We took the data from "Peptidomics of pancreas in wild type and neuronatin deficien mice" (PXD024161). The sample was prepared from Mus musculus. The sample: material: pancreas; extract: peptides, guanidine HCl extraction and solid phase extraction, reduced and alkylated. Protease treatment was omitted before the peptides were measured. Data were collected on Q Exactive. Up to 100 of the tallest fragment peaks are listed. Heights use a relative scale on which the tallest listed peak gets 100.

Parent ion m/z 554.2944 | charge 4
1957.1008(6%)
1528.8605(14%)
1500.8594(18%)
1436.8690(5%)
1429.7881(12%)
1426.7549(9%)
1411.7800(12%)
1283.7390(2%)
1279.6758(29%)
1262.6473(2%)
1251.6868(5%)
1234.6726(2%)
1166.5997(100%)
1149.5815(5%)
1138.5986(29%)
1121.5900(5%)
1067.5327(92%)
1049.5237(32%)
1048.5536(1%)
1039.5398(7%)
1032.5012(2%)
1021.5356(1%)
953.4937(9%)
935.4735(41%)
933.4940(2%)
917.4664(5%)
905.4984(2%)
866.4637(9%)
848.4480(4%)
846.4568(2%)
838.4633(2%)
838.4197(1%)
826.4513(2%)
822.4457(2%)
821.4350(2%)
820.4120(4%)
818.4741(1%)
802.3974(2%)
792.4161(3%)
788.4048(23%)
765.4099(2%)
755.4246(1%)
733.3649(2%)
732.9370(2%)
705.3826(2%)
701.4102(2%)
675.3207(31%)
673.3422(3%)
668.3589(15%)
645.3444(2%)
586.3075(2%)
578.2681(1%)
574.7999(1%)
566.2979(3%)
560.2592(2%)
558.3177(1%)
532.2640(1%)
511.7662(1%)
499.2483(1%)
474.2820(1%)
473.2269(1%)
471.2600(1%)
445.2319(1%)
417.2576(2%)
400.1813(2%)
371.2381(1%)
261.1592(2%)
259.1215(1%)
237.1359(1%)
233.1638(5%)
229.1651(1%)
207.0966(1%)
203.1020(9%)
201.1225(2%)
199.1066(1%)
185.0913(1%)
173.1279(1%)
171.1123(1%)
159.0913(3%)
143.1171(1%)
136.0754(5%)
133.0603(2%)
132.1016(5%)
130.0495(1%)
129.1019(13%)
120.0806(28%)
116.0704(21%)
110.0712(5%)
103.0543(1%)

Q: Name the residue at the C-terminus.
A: It is proline (P).

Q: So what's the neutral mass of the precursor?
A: The calculation (m/z − 1.00728) × 4 returns 2213.148 Da.

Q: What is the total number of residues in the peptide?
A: A total of 19 residues.

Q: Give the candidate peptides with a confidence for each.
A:
1) FIRHNPTSNVLFLGRVC(cam)SP (firm)

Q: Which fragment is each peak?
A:
  116.0704 y1
  203.1020 y2
  675.3207 y6
  788.4048 y7
  935.4735 y8
  1048.5536 y9
  261.1592 b2
  417.2576 b3
  668.3589 b5
  765.4099 b6
  866.4637 b7
  953.4937 b8
  1067.5327 b9
  1166.5997 b10
  1279.6758 b11
  1426.7549 b12
  185.0913 y2-H2O
  917.4664 y8-H2O
  848.4480 b7-H2O
  1049.5237 b9-H2O
  1149.5815 b10-NH3
  574.7999 b10-H2O^2
  1262.6473 b11-NH3
  233.1638 a2
  838.4633 a7
  1039.5398 a9
  1138.5986 a10
  1251.6868 a11
  143.1171 internal LG-CO
  171.1123 internal LG
  199.1066 internal PT
  400.1813 internal NPTS
  473.2269 internal GRVC(cam)
  474.2820 internal FLGR
  499.2483 internal PTSNV
  110.0712 Imm-H
  120.0806 Imm-F

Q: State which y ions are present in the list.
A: y1, y2, y6, y7, y8 and y9.

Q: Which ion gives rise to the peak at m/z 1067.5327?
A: m/z 1067.5327, ion b9, the first 9 residues (FIRHNPTSN), charge 1+.